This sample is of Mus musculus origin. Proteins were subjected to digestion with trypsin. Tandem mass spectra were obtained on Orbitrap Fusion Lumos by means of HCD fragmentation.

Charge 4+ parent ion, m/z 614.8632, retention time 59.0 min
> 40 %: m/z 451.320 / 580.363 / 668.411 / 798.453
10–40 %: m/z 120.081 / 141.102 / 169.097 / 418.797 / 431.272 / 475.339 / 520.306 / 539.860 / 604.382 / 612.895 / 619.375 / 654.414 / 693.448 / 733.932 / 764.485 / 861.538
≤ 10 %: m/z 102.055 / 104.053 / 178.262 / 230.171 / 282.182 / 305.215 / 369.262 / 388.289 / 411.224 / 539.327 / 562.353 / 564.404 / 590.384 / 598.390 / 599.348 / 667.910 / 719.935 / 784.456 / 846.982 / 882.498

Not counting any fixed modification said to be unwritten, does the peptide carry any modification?
Reportable modification: yes; a TMTpro tag on the N-terminus, a TMTpro tag on K1 and a TMTpro tag on K13.

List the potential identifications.
1. [+304.2071]-K[+304.2071]VIEEQMEPALEK[+304.2071] (confident)

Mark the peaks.
  668.411 b6^2
  451.320 y1
  580.363 y2
  798.453 b8^2
  604.382 b5^2
  539.860 b4^2
  693.448 y3
  733.932 b7^2
  861.538 y5
  475.339 b3^2
  431.272 y5^2
  169.097 internal PA
  418.797 b2^2
  764.485 y4
  141.102 internal PA-CO
  104.053 imm M
  282.182 internal PAL
  562.353 y2-H2O
  102.055 imm E
  305.215 cleaved tag
  369.262 b1^2
  882.498 b10^2
  846.982 b9^2
  411.224 internal EPAL

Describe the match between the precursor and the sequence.
m/z calculated: 614.8617. Resulting error: +2.4 ppm.

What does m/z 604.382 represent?
The ion b5^2 gives the peak at m/z 604.382; it corresponds to the first 5 residues (KVIEE), charge 2+.